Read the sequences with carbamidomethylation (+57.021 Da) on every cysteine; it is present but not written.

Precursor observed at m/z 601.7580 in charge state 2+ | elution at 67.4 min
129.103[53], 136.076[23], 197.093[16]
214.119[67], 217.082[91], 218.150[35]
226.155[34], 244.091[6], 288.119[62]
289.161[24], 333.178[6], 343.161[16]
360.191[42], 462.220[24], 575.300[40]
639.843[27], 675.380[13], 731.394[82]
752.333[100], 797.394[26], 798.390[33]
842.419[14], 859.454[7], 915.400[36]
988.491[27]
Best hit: TDAYGGSFDNR (90%)
Mods: none
Chemical formula: C50H71N15O20
Protein match: XenA (xenA, Q88NF7)
Position in protein: 197-207
Taxon: Pseudomonas putida
Observed mass: 1201.501 Da
Peaks accounted for: 136.076 Imm-Y, 217.082 b2, 288.119 b3, 289.161 y2, 752.333 y7, 915.400 y8
Probably mixed in: VNEQGVIEDAK/2 at m/z 601.31, with 214.119 b2, 218.150 y2, 333.178 y3, 343.161 b3, 462.220 y4, 575.300 y5, 731.394 y7, 859.454 y8, 988.491 y9

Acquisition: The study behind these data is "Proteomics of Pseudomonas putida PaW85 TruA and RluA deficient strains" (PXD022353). Sampled organism(s): Pseudomonas putida KT2440. Sample details: strain: PaW85 (KT2440 isogenic); material: whole cells; genotype: wild type; medium: M9 glucose + casamino acids; time: mid-log phase. The protease used was trypsin. The experiment used LTQ Orbitrap XL as its mass spectrometer.